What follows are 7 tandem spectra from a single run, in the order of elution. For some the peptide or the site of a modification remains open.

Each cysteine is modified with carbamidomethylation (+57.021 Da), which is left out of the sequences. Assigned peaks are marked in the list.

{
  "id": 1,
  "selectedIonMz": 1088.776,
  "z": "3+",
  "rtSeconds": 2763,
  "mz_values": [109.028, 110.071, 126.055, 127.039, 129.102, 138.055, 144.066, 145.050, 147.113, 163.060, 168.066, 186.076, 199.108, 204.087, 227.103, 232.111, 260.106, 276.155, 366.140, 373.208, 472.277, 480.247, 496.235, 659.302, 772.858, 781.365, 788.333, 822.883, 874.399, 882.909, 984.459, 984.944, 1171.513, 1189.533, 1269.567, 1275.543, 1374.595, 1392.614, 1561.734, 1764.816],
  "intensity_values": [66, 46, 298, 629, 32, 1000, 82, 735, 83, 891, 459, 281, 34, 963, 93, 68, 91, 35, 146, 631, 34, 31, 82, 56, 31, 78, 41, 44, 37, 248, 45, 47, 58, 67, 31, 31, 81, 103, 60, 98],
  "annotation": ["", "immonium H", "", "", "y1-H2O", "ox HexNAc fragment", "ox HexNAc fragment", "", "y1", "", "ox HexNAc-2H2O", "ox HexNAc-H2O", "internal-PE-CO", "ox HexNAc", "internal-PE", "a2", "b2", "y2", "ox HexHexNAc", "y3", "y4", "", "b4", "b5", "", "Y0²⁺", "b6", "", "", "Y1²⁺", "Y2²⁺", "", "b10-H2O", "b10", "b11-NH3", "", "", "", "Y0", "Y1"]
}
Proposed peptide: CVVHYEN[+1702.5813]STVPEK - 0.90
Chemical formula: C131H210N20O73S
Monoisotopic mass: 3263.3056 Da
Share of listed intensity explained: 62%
Organism: Mus musculus
Precursor neutral mass: 3263.306 Da
Order not fixed by the main ion series: C1-V2, V3-H4, N7-T9

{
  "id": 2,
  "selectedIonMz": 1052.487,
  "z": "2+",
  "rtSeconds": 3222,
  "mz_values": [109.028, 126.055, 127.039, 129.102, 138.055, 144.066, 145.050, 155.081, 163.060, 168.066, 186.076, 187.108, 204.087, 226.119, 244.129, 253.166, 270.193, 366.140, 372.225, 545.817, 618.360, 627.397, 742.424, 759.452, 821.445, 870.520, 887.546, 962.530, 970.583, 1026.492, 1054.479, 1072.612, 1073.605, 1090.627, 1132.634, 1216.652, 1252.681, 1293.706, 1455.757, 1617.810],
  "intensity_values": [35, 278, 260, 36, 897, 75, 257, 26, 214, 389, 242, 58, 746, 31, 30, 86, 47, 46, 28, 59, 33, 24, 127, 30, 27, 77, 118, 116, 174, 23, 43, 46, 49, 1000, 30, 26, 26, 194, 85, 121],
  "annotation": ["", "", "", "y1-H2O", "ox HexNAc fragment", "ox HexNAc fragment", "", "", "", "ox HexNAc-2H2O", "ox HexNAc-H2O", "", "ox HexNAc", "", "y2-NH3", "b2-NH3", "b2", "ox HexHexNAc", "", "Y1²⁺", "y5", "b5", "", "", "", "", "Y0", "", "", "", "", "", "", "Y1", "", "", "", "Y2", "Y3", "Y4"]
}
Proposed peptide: LRPLFN[+1216.4229]K - 0.90
Chemical formula: C88H146N14O44
Monoisotopic mass: 2102.9617 Da
Share of listed intensity explained: 68%
Organism: Mus musculus
Precursor neutral mass: 2102.959 Da
Order not fixed by the main ion series: L1-R2, P3-F5, N6-K7

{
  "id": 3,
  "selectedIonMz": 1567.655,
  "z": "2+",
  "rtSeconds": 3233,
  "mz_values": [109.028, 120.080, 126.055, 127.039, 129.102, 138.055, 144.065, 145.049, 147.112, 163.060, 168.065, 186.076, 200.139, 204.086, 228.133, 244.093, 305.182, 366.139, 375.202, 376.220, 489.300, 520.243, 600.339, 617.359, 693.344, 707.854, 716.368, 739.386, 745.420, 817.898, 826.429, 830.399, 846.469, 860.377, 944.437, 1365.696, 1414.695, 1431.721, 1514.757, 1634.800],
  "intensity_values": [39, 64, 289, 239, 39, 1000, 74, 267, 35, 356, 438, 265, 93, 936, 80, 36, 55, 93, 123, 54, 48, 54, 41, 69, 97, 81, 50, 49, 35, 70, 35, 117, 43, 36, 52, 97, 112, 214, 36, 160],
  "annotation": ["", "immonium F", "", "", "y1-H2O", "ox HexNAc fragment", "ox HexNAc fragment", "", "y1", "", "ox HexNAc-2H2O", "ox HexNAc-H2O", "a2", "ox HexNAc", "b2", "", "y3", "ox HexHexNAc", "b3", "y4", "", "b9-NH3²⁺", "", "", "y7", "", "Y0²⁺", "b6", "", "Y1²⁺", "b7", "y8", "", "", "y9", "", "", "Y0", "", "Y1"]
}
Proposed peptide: NLFLN[+1702.5813]HSETASAK - 0.90
Chemical formula: C126H204N20O71
Monoisotopic mass: 3133.2967 Da
Share of listed intensity explained: 70%
Organism: Mus musculus
Precursor neutral mass: 3133.295 Da
Order not fixed by the main ion series: N1-L2, E8-T9, S11-A12

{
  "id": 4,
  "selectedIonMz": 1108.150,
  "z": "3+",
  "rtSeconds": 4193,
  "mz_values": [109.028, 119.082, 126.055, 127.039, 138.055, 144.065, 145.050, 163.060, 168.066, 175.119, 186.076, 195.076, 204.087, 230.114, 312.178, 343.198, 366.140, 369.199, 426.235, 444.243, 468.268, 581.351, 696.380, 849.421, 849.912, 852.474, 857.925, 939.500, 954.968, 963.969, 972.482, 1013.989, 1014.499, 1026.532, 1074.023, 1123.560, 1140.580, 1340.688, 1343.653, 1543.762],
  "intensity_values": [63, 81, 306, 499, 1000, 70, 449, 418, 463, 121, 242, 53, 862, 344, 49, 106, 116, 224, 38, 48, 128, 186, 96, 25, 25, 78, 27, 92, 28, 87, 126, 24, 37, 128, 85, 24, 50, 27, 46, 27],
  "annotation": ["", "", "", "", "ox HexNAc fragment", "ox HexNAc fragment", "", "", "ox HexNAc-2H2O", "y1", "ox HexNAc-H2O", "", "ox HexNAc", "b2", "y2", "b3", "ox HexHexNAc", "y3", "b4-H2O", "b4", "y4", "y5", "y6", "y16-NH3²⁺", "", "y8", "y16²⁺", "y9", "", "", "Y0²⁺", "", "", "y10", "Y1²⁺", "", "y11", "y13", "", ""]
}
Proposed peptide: TQLTCSLN[+1378.4757]SSGVDIVGHR - 0.90
Chemical formula: C131H220N28O69S
Monoisotopic mass: 3321.4288 Da
Share of listed intensity explained: 69%
Organism: Mus musculus
Precursor neutral mass: 3321.428 Da
Order not fixed by the main ion series: T1-Q2, S6-L7, G11-V12

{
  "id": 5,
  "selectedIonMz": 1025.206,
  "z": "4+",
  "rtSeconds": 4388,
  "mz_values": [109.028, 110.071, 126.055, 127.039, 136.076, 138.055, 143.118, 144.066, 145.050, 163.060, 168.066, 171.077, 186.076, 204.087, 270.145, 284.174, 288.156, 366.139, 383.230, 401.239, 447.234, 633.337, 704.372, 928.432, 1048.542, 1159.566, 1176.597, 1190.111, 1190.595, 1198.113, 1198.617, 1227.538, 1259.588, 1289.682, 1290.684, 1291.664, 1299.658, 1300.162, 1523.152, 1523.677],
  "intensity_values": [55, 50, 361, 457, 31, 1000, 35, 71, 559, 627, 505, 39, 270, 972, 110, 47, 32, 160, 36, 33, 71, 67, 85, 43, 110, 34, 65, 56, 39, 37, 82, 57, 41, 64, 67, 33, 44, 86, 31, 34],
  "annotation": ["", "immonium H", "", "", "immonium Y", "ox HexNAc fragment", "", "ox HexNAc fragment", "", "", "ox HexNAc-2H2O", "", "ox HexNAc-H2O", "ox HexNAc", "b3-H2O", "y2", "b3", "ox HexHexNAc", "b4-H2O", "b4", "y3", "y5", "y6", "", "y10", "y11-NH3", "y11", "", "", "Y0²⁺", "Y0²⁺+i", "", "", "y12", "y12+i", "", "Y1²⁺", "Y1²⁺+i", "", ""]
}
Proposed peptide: VSTLYANN[+1702.5813]GSVLQGSTVASVYHK - 0.90
Chemical formula: C169H273N31O85
Monoisotopic mass: 4096.7993 Da
Share of listed intensity explained: 63%
Organism: Mus musculus
Precursor neutral mass: 4096.795 Da
Order not fixed by the main ion series: V1-T3, Y5-V11, G14-V17, S19-V20, H22-K23

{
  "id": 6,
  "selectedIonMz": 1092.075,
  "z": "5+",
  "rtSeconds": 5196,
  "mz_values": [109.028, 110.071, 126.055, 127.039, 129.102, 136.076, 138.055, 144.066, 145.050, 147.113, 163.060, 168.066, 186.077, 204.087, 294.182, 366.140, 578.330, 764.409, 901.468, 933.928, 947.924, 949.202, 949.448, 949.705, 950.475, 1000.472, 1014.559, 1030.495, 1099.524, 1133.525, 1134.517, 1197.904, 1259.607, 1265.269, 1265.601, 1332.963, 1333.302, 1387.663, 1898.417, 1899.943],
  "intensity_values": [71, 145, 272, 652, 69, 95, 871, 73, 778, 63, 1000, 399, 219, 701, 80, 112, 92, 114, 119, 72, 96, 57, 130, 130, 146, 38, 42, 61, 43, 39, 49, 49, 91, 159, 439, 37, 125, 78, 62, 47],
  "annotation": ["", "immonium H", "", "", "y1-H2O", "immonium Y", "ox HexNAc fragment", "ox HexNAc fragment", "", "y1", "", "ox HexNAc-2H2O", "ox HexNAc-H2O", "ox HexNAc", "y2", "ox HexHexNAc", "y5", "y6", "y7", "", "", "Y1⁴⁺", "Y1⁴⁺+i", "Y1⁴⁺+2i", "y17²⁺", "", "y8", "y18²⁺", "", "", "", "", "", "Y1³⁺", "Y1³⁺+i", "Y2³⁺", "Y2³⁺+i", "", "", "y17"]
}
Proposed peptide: NLN[+1864.6342]MSRVDVYTTHCPAGTSVQNMLHWGQVFK at M+1 - 0.90
Chemical formula: C226H356N48O101S3
Monoisotopic mass: 5454.3359 Da
Share of listed intensity explained: 57%
Organism: Mus musculus
Precursor neutral mass: 5455.339 Da (M+1 peak)
Order not fixed by the main ion series: N1-H13, P15-M23, G27-V29

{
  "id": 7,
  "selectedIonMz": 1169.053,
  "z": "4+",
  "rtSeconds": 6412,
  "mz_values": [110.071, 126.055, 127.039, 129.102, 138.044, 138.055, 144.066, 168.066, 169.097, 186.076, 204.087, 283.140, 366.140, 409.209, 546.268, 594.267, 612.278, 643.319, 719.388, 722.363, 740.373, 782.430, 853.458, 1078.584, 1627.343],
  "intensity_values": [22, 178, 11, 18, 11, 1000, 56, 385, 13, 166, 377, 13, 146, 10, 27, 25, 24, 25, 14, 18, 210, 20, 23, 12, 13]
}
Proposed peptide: unassigned
Precursor neutral mass: 4672.183 Da

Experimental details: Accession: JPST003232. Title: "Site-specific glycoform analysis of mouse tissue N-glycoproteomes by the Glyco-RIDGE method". Species of origin: Mus musculus. Tissue proteins digested, glycopeptides enriched and desialylated (sialidase), optionally fractionated on ODS; analysed on monolithic column nanoLC with LTQ Orbitrap Velos, data-dependent HCD. The proteins had been digested by trypsin. The mass spectrometer was LTQ Orbitrap Velos.